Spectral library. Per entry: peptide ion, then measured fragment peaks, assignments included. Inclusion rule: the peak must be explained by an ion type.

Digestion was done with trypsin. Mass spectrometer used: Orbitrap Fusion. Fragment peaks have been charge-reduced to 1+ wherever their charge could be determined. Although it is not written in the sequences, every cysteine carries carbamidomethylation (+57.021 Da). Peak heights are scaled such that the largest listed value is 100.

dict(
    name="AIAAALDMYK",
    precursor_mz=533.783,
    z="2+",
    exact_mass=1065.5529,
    data=[(157.1336, 100, "a2"), (185.1290, 40, "b2"), (882.4288, 30, "y8"), (147.1128, 17, "y1"), (129.1024, 17, "y1-H2O"), (136.0758, 15, "imm(Y)"), (811.4053, 14, "y7"), (556.2411, 13, "y4"), (310.1755, 10, "y2"), (130.0863, 8, "y1-NH3"), (256.1673, 6, "b3")]
)
Match probability: 98%

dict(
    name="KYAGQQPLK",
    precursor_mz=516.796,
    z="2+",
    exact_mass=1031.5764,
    data=[(129.1025, 100, "y1-H2O"), (741.4187, 24, "y7"), (357.2498, 14, "y3"), (136.0760, 12, "imm(Y)"), (147.1130, 11, "y1"), (904.4881, 10, "y8"), (676.3403, 7, "b6")]
)
Match probability: 98%